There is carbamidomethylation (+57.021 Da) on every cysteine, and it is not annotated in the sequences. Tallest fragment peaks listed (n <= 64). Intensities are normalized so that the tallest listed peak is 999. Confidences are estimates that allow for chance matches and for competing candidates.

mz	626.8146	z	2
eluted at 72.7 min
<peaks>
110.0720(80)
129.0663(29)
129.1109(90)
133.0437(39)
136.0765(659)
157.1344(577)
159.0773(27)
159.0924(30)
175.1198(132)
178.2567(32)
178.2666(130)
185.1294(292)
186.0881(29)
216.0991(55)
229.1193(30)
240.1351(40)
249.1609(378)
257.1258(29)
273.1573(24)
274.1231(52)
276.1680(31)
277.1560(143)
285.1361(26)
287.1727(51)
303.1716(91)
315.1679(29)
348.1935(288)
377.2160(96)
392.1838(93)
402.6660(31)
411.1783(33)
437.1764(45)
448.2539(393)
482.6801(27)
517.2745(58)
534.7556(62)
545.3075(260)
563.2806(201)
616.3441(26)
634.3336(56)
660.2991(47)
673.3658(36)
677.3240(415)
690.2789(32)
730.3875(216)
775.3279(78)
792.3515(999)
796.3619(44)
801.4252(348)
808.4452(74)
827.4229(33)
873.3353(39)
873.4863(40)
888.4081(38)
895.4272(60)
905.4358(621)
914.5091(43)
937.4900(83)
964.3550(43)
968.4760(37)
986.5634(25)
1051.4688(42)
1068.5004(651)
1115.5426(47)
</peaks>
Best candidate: AIYLDNN(+0.98)ATTR
Confidence: 0.99
Modified residues: deamidation on N7
Mass error: +4.1 ppm
Matched intensity: 71%
Bonds covered: 9 of 10
From protein: Cysteine desulfurase (RHE_PD00222, Q79BF2)
Protein positions: 3-13
Measured neutral mass: 1251.615 Da
Stretches of unproven order: A1-I2
Fragment matches: 136.0765 [Imm-Y], 157.1344 [a(2)], 175.1198 [y(1)], 185.1294 [b(2)], 229.1193 [internal LD], 249.1609 [internal IY-CO], 276.1680 [y(2)], 277.1560 [internal IY], 348.1935 [b(3)], 377.2160 [y(3)], 392.1838 [internal YLD], 448.2539 [y(4)], 534.7556 [y(9)²⁺], 563.2806 [y(5)], 660.2991 [y(6)-NH3], 677.3240 [y(6)], 775.3279 [y(7)-NH3], 792.3515 [y(7)], 888.4081 [y(8)-NH3], 905.4358 [y(8)], 1051.4688 [y(9)-NH3], 1068.5004 [y(9)]

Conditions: The analysed material came from Rhizobium etli CFN 42. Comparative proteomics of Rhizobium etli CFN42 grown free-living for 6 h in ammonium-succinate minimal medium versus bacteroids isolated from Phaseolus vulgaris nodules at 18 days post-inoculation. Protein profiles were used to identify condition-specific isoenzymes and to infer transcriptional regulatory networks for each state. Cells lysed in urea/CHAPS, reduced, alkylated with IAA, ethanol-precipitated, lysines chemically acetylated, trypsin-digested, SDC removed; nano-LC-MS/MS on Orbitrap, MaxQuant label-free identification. Sample details: strain: CFN42; material: bacteroids from root nodules; setting: symbiosis with Phaseolus vulgaris; time: 18 days post-inoculation. For digestion, trypsin was used. Which instrument and fragmentation? LTQ and HCD.